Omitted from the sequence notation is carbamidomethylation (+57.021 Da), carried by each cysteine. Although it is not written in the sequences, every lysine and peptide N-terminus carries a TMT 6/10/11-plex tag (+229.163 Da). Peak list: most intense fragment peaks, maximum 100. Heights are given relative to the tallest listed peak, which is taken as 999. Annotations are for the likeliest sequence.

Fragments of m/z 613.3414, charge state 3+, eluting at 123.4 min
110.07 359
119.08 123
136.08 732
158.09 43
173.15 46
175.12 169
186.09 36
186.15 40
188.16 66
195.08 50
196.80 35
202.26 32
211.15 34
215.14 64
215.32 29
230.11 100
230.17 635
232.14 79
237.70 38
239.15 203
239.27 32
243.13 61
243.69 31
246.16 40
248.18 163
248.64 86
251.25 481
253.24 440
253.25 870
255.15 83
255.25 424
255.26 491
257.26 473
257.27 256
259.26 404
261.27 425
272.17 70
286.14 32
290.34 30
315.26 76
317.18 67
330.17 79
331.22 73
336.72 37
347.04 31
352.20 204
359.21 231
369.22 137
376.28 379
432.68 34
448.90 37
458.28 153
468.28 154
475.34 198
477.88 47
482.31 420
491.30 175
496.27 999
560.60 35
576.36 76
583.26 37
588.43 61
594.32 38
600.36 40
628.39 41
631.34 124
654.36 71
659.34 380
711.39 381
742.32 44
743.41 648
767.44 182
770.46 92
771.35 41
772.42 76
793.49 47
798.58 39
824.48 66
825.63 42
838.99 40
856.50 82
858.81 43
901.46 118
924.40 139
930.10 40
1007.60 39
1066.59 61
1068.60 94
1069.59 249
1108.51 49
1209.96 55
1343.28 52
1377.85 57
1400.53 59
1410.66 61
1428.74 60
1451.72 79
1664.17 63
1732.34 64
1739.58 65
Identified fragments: 376.28: y1, 491.30: y2, 246.16: y2(2+), 654.36: y3, 711.39: y4, 824.48: y5, 1066.59: y7, 359.21: b1, 496.27: b2, 248.64: b2(2+), 659.34: b3, 330.17: b3(2+), 772.42: b4, 901.46: b5, 331.22: a1, 468.28: a2, 631.34: a3, 110.07: imm. H, 136.08: imm. Y, 230.17: intact tag
Plausible peptides: {"EHYIELLGYDK": 0.99}
Modifications: only the fixed ones | Molecular formula: C80[13C]8H134N16[15N]2O24 | Intensity explained: 34% | Bond coverage: 10 of 10 | From protein: Protein transport protein Sec31A (MGAL_10B003759, A0A8B6DRZ8) | Precursor neutral mass: 1837.002 Da
Another precursor seems to contribute: IDLGDIPPR/2 at m/z 612.86, with 175.12: y1, 272.17: y2, 369.22: y3, 458.28: b2, 482.31: y4, 743.41: b5, 767.44: y7, 856.50: b6

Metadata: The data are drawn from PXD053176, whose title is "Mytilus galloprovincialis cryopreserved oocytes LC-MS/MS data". The sample was prepared from Mytilus galloprovincialis. The sample: material: oocytes; multiplexed conditions: seawater control, DMSO 1.5 M, ethylene glycol 1.5 M, each cryoprotectant with flash freezing or monitored slow freezing; fraction: 4. Cleaved with trypsin. The instrument in this experiment was LTQ Orbitrap Elite.